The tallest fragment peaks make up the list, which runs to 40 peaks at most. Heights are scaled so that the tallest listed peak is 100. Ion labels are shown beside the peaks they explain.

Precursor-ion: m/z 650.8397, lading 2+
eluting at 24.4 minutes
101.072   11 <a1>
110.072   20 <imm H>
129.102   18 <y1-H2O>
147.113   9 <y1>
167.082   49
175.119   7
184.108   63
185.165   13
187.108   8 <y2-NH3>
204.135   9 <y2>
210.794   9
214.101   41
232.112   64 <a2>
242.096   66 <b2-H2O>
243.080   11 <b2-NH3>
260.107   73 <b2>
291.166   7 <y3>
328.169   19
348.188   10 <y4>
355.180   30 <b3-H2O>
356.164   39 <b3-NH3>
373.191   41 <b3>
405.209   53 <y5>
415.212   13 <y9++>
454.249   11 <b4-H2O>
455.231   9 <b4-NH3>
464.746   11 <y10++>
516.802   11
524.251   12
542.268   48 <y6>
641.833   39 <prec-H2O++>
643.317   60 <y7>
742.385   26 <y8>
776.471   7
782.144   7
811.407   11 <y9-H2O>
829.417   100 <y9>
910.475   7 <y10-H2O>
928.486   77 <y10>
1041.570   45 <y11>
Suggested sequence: QMIVSVTHGGSGK
Match confidence: firm, 99%
PTMs: none
Calculated monoisotopic mass: 1299.6605 Da
Precursor mass error: +3.3 ppm
Intensity explained: 80%
Backbone bonds with an ion: 11 of 12
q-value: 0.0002
From protein: Small ribosomal subunit protein eS24 (BOX15_Mlig030084g1, A0A267F2P3)
Residues: 20-32
Measured neutral mass: 1299.665 Da
Order not shown by the fragments: Q1-M2

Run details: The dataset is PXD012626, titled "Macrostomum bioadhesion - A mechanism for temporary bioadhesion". The biological source of the sample is Macrostomum lignano. Sample conditions: strain: DV1; material: tail tissue; extract: deglycosylated. Digestion enzyme: trypsin. Run on Q Exactive, fragmented with HCD.